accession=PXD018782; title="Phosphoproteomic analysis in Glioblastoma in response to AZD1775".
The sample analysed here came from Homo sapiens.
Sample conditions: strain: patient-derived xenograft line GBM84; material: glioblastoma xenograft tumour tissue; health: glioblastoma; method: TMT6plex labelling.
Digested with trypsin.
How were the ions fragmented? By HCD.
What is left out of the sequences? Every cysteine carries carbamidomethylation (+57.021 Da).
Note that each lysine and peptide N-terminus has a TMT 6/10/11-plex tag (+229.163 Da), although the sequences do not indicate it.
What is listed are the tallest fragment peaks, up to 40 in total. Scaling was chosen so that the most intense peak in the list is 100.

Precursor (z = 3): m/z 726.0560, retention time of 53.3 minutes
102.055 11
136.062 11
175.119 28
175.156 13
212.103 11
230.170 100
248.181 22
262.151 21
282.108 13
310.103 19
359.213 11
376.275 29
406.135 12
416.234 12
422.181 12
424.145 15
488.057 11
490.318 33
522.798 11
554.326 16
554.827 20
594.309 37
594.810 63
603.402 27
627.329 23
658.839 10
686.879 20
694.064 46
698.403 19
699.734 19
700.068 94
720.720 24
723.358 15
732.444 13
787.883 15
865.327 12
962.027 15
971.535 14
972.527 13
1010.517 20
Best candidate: EKY[Phospho]IDQEELNK - firm
Modified residues: phosphorylation on Y3 | Molecular formula: C85[13C]12H158N18[15N]3O32P | Calculated monoisotopic mass: 2175.1433 Da | Bond coverage: 6 of 10 | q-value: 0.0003 | Measured neutral mass: 2175.146 Da | Residues the ladder does not order: K2-D5, Q6-E7
Peak annotations: E immonium = 102.055; tag ion = 230.170; b1+ = 359.213; y1+ = 376.275; y2+ = 490.318; b5++ = 594.309; y3+ = 603.402; y4+ = 732.444; y6-H2O+ = 971.535; y6-NH3+ = 972.527